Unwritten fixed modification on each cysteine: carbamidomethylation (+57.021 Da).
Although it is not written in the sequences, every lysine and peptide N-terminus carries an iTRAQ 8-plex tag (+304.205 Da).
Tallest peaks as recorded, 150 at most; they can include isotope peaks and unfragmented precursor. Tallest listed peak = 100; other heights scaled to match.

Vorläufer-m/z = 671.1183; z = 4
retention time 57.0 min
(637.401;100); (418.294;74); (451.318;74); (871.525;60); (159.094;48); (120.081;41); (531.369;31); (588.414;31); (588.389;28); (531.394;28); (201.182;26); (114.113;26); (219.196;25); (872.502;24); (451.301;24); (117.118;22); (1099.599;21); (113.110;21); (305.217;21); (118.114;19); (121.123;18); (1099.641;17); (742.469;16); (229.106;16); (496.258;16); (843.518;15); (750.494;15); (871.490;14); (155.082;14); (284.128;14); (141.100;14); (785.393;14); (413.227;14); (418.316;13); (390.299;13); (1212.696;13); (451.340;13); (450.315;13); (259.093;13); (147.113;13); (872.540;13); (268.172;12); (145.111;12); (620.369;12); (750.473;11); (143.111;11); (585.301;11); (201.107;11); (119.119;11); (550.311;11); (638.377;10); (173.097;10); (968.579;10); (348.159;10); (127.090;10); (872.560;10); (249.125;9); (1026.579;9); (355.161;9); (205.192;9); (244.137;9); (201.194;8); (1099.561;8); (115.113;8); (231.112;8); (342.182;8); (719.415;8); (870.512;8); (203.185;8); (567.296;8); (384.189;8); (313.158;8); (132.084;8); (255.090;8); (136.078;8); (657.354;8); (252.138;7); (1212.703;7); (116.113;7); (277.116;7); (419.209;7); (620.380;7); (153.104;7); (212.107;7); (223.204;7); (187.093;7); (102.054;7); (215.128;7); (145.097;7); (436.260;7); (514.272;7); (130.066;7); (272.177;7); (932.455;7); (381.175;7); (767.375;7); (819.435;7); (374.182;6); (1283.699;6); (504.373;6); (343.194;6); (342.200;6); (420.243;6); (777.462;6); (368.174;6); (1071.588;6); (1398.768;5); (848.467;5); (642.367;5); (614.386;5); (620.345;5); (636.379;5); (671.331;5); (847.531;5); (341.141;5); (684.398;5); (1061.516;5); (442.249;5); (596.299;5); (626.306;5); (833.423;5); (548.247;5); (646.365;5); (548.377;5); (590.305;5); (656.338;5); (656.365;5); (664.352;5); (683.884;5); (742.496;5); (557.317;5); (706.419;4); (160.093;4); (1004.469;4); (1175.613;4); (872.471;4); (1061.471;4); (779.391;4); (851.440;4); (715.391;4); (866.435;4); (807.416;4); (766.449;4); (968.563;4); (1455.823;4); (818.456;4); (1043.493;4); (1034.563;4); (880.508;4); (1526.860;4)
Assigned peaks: {"637.401": "y2", "418.294": "b1", "451.318": "y1", "871.525": "b6", "159.094": "W immonium", "588.414": "b3", "114.113": "reporter ion", "117.118": "reporter ion", "1099.599": "b8", "113.110": "reporter ion", "118.114": "reporter ion", "742.469": "b5", "390.299": "a1", "1212.696": "b9", "620.369": "y2-NH3", "750.473": "y3", "119.119": "reporter ion", "968.579": "b7", "1026.579": "y5", "115.113": "reporter ion", "342.182": "int. PML", "116.113": "reporter ion", "102.054": "E immonium", "514.272": "int. PMLAT", "381.175": "int. PGEP", "1398.768": "y9", "848.467": "y12-H2O++", "1455.823": "b12", "1526.860": "b13"}
Interpretation: LLGPGEPMLATAAEFEIWK, probability 99%
Elemental formula: C111[13C]14H197N27[15N]2O33S
Mass error: -11.9 ppm
Backbone bonds with an ion: 14 of 18
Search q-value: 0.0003
Protein: Protein SIEVE ELEMENT OCCLUSION B (Ahy_A02g005455, A0A445E770)
Position in protein: 590-608

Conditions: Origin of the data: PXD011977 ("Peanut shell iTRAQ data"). Organism: Arachis hypogaea. Experimental condition: run type: fraction series; material: shell; extract: high-pH reversed-phase peptide fraction; itraq channels: mixed treatment conditions. The protease used was trypsin. The data come from TripleTOF 5600.